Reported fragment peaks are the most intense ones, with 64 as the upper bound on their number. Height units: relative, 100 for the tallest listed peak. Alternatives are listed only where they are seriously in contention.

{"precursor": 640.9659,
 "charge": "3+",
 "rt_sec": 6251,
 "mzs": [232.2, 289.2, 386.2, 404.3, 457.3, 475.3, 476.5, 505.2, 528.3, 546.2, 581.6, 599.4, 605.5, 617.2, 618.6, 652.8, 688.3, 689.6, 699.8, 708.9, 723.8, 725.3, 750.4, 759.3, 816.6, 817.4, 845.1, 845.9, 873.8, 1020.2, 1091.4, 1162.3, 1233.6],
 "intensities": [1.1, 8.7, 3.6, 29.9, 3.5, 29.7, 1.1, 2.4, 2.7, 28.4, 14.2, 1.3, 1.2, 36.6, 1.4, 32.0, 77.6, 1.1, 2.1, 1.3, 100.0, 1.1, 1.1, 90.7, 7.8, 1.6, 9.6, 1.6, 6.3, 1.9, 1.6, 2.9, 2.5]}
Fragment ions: b19++ (723.8) | y9+ (759.3) | y8+ (688.3) | y7+ (617.2) | b17++ (652.8) | y4+ (404.3) | y5+ or b12++ (475.3) | y6+ (546.2) | b15++ (581.6) | b22++ (845.1) | y3+ (289.2) | b21++ (816.6) | b23++ (873.8) | y4-H2O+ (386.2) | y5-H2O+ (457.3) | b15+ (1162.3) | y6-H2O+ (528.3) | b16+ (1233.6) | b6+ (505.2) | y18-H2O++ (699.8) | b14+ (1091.4)
Hits: {"GGYGGLGGGSDAAAAAAAAADGGR": "very likely, 90%"}
Chemical formula: C77H121N27O31
Calculated mass: 1919.8722 Da
Mass error: +1.9 ppm
Neutral mass: 1919.876 Da
Residues the ladder does not order: G1-L6, G7-A14

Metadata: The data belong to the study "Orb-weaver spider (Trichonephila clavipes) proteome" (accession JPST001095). Material from Trichonephila clavipes was analysed. Recorded for this sample: material: dragline silk. Cleaved with trypsin. The measurements were made on LTQ Orbitrap. The fragment scans are low resolution (about ±0.5 m/z).